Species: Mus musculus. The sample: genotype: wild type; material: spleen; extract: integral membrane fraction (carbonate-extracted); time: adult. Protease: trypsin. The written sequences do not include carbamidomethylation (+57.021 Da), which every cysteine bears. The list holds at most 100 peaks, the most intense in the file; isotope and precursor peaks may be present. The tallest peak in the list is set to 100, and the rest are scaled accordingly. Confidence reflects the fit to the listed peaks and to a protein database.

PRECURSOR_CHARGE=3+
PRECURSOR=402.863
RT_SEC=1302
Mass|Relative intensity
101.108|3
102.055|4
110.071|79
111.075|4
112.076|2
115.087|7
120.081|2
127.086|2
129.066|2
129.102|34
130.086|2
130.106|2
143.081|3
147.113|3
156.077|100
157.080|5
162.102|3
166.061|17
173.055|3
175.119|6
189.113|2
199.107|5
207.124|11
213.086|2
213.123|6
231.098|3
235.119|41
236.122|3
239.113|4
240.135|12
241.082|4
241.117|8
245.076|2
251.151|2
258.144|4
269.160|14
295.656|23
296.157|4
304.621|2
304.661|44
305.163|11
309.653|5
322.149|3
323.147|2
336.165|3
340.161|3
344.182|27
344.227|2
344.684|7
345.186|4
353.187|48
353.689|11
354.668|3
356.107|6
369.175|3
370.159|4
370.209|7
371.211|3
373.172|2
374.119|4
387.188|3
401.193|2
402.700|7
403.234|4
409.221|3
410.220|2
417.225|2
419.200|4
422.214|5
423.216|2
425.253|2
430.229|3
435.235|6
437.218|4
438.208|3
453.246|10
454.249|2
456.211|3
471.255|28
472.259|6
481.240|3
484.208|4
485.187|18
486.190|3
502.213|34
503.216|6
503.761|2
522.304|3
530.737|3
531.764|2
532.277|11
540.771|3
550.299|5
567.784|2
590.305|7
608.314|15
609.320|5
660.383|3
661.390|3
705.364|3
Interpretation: KEEDPHTTLH (firm, 99%)
Formula: C51H79N15O19
Calculated mass: 1205.5677 Da
Intensity explained: 76%
Backbone bonds with an ion: 8 of 9
Neutral mass: 1205.567 Da
Cleavage: one end was not made by the enzyme
Interpreted peaks: 156.08 = y1, 269.16 = y2, 370.21 = y3, 471.26 = y4, 608.31 = y5, 304.66 = y5++, 705.36 = y6, 353.19 = y6++, 258.14 = b2, 387.19 = b3, 502.21 = b4, 251.15 = y2-H2O, 453.25 = y4-H2O, 590.31 = y5-H2O, 295.66 = y5-H2O++, 344.18 = y6-H2O++, 530.74 = y9-H2O++, 240.14 = b2-H2O, 241.12 = b2-NH3, 369.18 = b3-H2O, 370.16 = b3-NH3, 485.19 = b4-NH3, 101.11 = a1, 207.12 = int. PH-CO, 213.09 = int. DP, 235.12 = int. PH, 239.11 = int. HT, 245.08 = int. ED, 322.15 = int. HTT-H2O, 336.17 = int. PHT, 340.16 = int. HTT, 356.11 = int. EED-H2O, 374.12 = int. EED, 550.30 = int. PHTTL, 102.06 = Imm-E, 110.07 = Imm-H, 111.08 = Imm-H M+1, 157.08 = y1 M+1, 236.12 = int. PH M+1, 296.16 = y5-H2O++ M+1, 305.16 = y5++ M+1, 344.68 = y6-H2O++ M+1, 345.19 = y6-H2O++ M+2, 353.69 = y6++ M+1, 371.21 = y3 M+1, 454.25 = y4-H2O M+1, 472.26 = y4 M+1, 486.19 = b4-NH3 M+1, 503.22 = b4 M+1, 609.32 = y5 M+1